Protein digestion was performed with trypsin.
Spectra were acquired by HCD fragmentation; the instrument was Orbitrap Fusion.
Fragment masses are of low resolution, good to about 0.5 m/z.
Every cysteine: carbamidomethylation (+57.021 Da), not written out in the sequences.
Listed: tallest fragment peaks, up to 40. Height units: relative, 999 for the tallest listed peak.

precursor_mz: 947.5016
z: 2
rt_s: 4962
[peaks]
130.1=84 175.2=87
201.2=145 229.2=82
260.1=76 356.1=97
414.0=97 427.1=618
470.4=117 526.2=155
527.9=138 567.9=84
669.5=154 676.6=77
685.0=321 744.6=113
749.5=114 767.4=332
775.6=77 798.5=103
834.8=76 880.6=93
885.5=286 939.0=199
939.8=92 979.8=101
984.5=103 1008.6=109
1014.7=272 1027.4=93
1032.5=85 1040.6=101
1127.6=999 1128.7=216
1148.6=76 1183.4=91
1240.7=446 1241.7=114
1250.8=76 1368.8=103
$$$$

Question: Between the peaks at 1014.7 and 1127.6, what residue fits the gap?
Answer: Gap: 112.9 | Match: leucine or isoleucine (L/I) | Residue mass: 113.1

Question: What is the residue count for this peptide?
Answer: A total of 17 residues.

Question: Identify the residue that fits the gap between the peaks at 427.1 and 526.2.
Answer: Gap of 99.1 observed, consistent with residue mass 99.1 for valine (V).

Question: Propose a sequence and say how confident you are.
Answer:
- [Gln->pyro-Glu]-QDEAVKILESEAQPVVR (0.99)

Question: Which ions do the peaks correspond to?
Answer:
ion	m/z
y1+	175.2
y4+	470.4
y6+	669.5
y7+	798.5
y8+	885.5
y9+	1014.7
y10+	1127.6
y11+	1240.7
y12+	1368.8
y12++	685.0
y15++	834.8
b3+	356.1
b4+	427.1
b5+	526.2
b7+	767.4
b8+	880.6
b7-H2O+	749.5
y10+ isotope	1128.7
y11+ isotope	1241.7

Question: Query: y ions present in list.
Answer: y1, y4, y6, y7, y8, y9, y10, y11, y12 and y15.

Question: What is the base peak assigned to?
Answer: m/z: 1127.6 | Ion: y10+ | Description: the last 10 residues (LESEAQPVVR), charge 1+